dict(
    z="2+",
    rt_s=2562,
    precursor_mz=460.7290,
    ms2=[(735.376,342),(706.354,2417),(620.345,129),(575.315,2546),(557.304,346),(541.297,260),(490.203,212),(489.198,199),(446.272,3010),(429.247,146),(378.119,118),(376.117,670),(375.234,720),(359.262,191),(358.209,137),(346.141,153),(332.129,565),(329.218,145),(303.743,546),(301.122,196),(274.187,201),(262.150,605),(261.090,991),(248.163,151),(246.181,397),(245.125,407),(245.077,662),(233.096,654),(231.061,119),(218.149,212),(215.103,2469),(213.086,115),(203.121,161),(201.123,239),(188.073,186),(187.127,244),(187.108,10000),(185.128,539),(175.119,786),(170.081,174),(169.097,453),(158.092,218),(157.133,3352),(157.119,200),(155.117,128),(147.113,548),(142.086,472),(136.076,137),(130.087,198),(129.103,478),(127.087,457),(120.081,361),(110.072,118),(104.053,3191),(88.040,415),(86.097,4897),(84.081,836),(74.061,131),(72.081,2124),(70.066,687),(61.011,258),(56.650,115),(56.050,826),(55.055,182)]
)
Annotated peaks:
- immonium V, 72.081
- immonium L/I, 86.097
- a1, 88.040
- immonium M, 104.053
- internal AL-CO, 157.133
- y1-NH3, 158.092
- y1, 175.119
- internal AL, 185.128
- a2, 187.108
- internal LS, 201.123
- b2, 215.103
- internal ME-CO, 233.096
- y2-NH3, 245.125
- internal ME, 261.090
- y2, 262.150
- internal MEA, 332.129
- b3, 346.141
- y3-NH3, 358.209
- y3, 375.234
- y4-NH3, 429.247
- y4, 446.272
- y5-H2O, 557.304
- y5, 575.315
- y6, 706.354
Proposed sequence: DVMEALSR
Confidence in the match: 99%
Molecular formula: C37H65N11O14S; Calculated monoisotopic mass: 919.4433 Da; Intensity explained: 77%; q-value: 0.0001; Protein: Glycine--tRNA ligase beta subunit (glyS, A0ABM9MSU6); Location: 577-584

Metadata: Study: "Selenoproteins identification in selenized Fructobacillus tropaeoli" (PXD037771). Sample organism: Fructobacillus tropaeoli. Experimental condition: strain: CRL 2034; material: cell-free extract; medium: MRSf; time: 24 h growth; extract: size-exclusion chromatography selenium peak fraction, trypsin digest. Digestion enzyme: trypsin. Peptides were fragmented with HCD and the spectra were recorded on Q Exactive HF.